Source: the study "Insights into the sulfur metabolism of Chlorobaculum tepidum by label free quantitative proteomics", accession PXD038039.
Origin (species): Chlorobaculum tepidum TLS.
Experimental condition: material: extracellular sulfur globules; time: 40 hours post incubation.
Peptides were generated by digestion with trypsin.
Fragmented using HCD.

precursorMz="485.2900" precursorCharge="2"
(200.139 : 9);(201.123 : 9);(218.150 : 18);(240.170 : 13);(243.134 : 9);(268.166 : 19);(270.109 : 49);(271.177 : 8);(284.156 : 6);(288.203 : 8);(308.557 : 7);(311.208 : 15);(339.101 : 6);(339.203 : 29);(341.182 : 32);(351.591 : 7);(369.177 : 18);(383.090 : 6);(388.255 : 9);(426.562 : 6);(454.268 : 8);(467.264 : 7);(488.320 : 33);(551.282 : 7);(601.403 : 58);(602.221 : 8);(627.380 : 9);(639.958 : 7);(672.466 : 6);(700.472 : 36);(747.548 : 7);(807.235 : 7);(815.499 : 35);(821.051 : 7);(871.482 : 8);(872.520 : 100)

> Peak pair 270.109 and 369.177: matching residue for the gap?
Gap 99.068: valine (V), residue mass 99.068.

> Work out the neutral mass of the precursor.
968.565 Da, found by subtracting 1.00728 from the m/z and multiplying the difference by 2.

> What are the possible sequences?
PGDVLSILR
Estimated confidence: 0.99
Alternative assignments: none close

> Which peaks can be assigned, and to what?
872.520 y8, 601.403 y5, 270.109 b3, 700.472 y6, 815.499 y7, 488.320 y4, 341.182 a4, 369.177 b4, 201.123 internal-LS, 288.203 y2, 271.177 y2-NH3, 551.282 b6-H2O